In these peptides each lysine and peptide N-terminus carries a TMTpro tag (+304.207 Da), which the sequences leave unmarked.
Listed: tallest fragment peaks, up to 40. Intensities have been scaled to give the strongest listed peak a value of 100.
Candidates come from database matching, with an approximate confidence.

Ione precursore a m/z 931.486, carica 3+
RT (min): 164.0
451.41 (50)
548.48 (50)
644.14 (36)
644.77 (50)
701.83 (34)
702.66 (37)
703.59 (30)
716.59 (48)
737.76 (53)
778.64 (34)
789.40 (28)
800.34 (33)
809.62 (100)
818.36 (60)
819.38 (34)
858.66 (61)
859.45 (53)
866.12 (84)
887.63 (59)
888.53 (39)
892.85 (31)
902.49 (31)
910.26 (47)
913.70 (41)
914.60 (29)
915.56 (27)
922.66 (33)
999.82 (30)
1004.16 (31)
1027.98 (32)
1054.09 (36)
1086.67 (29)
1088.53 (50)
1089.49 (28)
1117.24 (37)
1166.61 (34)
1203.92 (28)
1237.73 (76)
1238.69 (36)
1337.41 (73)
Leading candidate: VFLEELMAPVASIWLSQDM[Oxidation]HR 0.90
Modifications: oxidation on M19; Molecular formula: C120[13C]7H199N29[15N]2O35S2; Monoisotopic mass: 2791.4362 Da; Explained intensity: 23%; Bond coverage: 7 of 20; From protein: Exportin-5 (XPO5, Q9HAV4); Protein positions: 667-687; Taxon: Homo sapiens; Precursor neutral mass: 2791.436 Da
Assigned peaks:
451.41 (50) ?
548.48 (50) ?
644.14 (36) ?
644.77 (50) y10²⁺
701.83 (34) ?
702.66 (37) ?
703.59 (30) ?
716.59 (48) ?
737.76 (53) ?
778.64 (34) y13²⁺
789.40 (28) y6
800.34 (33) ?
809.62 (100) ?
818.36 (60) ?
819.38 (34) ?
858.66 (61) ?
859.45 (53) ?
866.12 (84) ?
887.63 (59) ?
888.53 (39) ?
892.85 (31) ?
902.49 (31) y7
910.26 (47) ?
913.70 (41) ?
914.60 (29) ?
915.56 (27) ?
922.66 (33) b5
999.82 (30) ?
1004.16 (31) ?
1027.98 (32) ?
1054.09 (36) ?
1086.67 (29) ?
1088.53 (50) y8
1089.49 (28) y8 13C
1117.24 (37) ?
1166.61 (34) b7
1203.92 (28) ?
1237.73 (76) b8
1238.69 (36) b8 13C
1337.41 (73) ?

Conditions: The biological material was derived from Homo sapiens. HEK293T cells were subjected to Torin1 treatment or withdrawal of single amino acids, and newly synthesized proteins were labelled with azidohomoalanine, enriched on streptavidin and quantified by TMTpro 16plex. The sample: strain: HEK293T; material: cultured cells; extract: AHA-labelled newly synthesized proteins, streptavidin enrichment. Protease: trypsin. Recorded with CID fragmentation (instrument: Orbitrap Fusion Lumos). The fragment scans are low resolution (about ±0.5 m/z).